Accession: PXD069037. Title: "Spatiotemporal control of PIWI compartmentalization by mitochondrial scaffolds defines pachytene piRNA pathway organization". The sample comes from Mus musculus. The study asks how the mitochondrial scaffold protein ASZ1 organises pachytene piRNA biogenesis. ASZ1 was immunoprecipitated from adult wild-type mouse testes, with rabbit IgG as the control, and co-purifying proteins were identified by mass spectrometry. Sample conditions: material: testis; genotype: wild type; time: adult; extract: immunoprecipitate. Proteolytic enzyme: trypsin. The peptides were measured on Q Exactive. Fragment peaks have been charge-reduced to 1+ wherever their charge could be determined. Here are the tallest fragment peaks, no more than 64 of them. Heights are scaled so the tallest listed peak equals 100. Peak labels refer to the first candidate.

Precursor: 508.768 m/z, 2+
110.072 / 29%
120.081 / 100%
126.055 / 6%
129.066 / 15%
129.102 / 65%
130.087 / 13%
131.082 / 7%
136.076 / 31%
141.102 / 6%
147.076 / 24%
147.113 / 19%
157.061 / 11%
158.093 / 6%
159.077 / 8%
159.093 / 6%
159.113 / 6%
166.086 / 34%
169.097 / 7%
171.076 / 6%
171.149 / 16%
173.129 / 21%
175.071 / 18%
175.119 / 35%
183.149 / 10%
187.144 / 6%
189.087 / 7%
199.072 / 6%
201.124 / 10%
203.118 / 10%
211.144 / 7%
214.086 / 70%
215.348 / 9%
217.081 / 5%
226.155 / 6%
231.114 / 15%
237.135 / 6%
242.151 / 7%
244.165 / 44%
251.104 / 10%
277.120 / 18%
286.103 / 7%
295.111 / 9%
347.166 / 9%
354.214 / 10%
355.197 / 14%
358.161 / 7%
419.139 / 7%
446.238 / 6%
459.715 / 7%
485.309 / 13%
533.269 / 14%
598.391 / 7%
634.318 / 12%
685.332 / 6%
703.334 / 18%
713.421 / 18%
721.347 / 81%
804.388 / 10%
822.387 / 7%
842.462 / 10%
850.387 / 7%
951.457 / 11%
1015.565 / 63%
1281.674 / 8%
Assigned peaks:
147.113 y1 +K
244.165 y2 +P
485.309 y4 +IQ
598.391 y5 +I
713.421 y6 +D
842.462 y7 +E
175.071 b2 +SS
419.139 b4 +ED
129.102 y1-18
130.087 y1-17
226.155 y2-18
354.214 y3-18
355.197 y3-17
157.061 b2-18
286.103 b3-18
147.076 a2
Proposed sequence: SSEDIIQPK (99%)
PTMs: none | Calculated mass: 1015.5186 Da | Explained intensity: 26% | Bonds covered: 6 of 8 | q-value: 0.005 | Source protein: Thioredoxin domain-containing protein 2 (Txndc2, Q6P902) | Organism: Mus musculus | Order taken from the database: I6-Q7